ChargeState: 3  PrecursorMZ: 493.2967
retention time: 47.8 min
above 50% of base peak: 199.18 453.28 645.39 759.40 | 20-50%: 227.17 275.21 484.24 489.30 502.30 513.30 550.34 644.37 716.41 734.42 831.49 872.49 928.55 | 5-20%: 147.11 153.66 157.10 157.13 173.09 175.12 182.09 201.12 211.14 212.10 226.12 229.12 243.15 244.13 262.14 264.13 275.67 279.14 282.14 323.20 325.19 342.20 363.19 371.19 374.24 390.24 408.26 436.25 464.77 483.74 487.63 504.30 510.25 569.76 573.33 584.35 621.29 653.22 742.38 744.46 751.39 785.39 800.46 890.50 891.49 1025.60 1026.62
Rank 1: KNPLPPSVGVVDKK
Confidence: very high, 99%
Modifications: none
Chemical formula: C67H116N18O19
Theoretical neutral mass: 1476.8664 Da
Error: +1.3 ppm
Neutral mass: 1476.868 Da
Residues whose order the peaks leave open: K1-N2, P3-L4
Fragment annotation:
m/z 147.11: y1
m/z 157.10: int VG
m/z 211.14: int PL
m/z 212.10: int NP
m/z 226.12: b2-17
m/z 243.15: b2
m/z 244.13: int DK
m/z 264.13: int PPS-18
m/z 275.21: y2
m/z 275.67: b5(2+)
m/z 282.14: int PPS
m/z 323.20: y6(2+)
m/z 325.19: int NPL
m/z 371.19: int GVVD
m/z 390.24: y3
m/z 436.25: b4-17
m/z 453.28: b4
m/z 464.77: y9(2+)
m/z 487.63: prec-17(3+)
m/z 489.30: y4
m/z 504.30: y10-18(2+)
m/z 513.30: y10(2+)
m/z 550.34: b5
m/z 645.39: y6
m/z 716.41: b7-18
m/z 734.42: b7
m/z 744.46: y7
m/z 831.49: y8
m/z 872.49: b9-18
m/z 890.50: b9
m/z 928.55: y9
m/z 1025.60: y10

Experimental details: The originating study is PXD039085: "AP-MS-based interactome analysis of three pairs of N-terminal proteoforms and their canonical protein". Origin (species): Homo sapiens. Experimental condition: strain: HEK293T; material: cells (anti-FLAG pull-down from lysate); treatment: bait PAIP1-FLAG canonical (full-length). Peptides were generated by digestion with trypsin. MS instrument: Q Exactive HF | fragmentation: HCD.